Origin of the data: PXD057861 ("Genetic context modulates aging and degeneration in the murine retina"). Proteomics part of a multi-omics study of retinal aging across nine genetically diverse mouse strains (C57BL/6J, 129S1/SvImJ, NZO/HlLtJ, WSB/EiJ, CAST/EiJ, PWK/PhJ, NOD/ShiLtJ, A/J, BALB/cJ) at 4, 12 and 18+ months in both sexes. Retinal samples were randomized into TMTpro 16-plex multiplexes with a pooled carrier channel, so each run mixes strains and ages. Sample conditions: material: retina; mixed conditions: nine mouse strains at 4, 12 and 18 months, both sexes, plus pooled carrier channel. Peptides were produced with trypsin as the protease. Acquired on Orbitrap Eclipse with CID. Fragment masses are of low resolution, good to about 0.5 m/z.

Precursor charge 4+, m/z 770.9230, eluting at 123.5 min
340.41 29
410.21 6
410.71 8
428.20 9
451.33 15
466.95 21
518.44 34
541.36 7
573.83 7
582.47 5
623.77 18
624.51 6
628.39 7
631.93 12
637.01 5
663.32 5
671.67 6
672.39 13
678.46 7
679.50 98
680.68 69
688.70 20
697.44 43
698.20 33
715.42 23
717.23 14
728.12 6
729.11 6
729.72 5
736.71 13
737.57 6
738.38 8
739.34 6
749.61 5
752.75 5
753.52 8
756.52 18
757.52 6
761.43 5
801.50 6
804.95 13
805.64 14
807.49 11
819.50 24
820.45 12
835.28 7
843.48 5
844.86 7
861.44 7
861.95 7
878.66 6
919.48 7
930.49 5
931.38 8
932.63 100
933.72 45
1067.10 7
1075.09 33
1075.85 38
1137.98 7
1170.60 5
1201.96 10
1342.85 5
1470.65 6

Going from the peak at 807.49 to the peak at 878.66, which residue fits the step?
The residue matching the gap of 71.17 is alanine (A), residue mass 71.04.

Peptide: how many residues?
23 amino acid residues.

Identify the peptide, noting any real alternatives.
(+304.21)-NVPGFLPTNDLSQPTGFLAQPMK(+304.21) - near certain

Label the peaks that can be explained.
mz,ion
932.63,b6
679.50,y3
933.72,b6 M+1
697.44,y10^2
518.44,b2
1075.09,y17^2
340.41,y3^2
819.50,b5
466.95,b6^2
451.33,y1
672.39,b4
804.95,y12^2
736.71,b11^2
820.45,b5 M+1
807.49,y4
1201.96,b20^2
919.48,y14^2
878.66,y5
801.50,b5-18
728.12,b11-18^2
761.43,y11^2
582.47,y2

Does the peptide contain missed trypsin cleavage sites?
Zero.

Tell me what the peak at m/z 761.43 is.
m/z 761.43 is labelled y11^2, which refers to the last 11 residues (QPTGFLAQPMK), charge 2+.

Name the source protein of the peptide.
CCR4-NOT transcription complex subunit 1 (Cnot1, Q6ZQ08), residues 1577 to 1599.